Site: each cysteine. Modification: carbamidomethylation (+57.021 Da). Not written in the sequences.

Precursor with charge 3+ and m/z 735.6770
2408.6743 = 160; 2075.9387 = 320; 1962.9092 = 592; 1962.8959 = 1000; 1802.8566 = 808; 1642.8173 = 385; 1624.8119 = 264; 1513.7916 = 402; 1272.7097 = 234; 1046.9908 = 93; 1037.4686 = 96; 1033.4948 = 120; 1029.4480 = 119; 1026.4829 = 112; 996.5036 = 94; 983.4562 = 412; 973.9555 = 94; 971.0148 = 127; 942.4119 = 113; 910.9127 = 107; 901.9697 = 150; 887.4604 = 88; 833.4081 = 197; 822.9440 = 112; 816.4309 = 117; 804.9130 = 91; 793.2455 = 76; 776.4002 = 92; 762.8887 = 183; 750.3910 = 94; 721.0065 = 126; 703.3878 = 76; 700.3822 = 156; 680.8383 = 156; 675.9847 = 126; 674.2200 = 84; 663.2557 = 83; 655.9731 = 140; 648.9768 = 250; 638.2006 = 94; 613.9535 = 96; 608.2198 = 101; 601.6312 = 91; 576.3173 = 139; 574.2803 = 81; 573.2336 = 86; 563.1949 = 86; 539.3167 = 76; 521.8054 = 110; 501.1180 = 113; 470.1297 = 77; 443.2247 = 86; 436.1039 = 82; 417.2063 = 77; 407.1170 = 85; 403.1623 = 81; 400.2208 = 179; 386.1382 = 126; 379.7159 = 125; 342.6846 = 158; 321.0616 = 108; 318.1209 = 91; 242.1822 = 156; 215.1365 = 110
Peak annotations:
  521.8054 y(8)++
  700.3822 y(11)++ +EVE
  1513.7916 y(12)+ +N
  1642.8173 y(13)+ +E
  1802.8566 y(14)+ +C
  1962.8959 y(15)+ +C
  403.1623 b(3)+ +LEC
  563.1949 b(4)+ +C
  1624.8119 y(13)-H2O+
  1037.4686 y(16)-H2O++
  674.2200 b(5)-H2O+
  215.1365 a(2)+
Possible sequences: {"LECCENEVENIIEEIRR": "good"}
PTMs: only the fixed ones; Monoisotopic mass: 2204.0202 Da; Backbone bonds with an ion: 6 of 16; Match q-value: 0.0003; From protein: NEDD8 ultimate buster 1 (Nub1, P54729); Precursor neutral mass: 2204.009 Da

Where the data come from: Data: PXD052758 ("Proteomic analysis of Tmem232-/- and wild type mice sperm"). Taxon: Mus musculus. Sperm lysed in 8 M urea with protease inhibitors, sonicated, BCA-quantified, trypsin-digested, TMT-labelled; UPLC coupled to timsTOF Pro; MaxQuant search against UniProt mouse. Conditions of this sample: material: sperm from caudal epididymis; time: 8 weeks old; multiplexed genotypes: Tmem232 knockout and wild type. Cleaved with trypsin. Spectra from timsTOF Pro. Processing: isotope clusters collapsed and converted to charge 1; other peaks left as measured.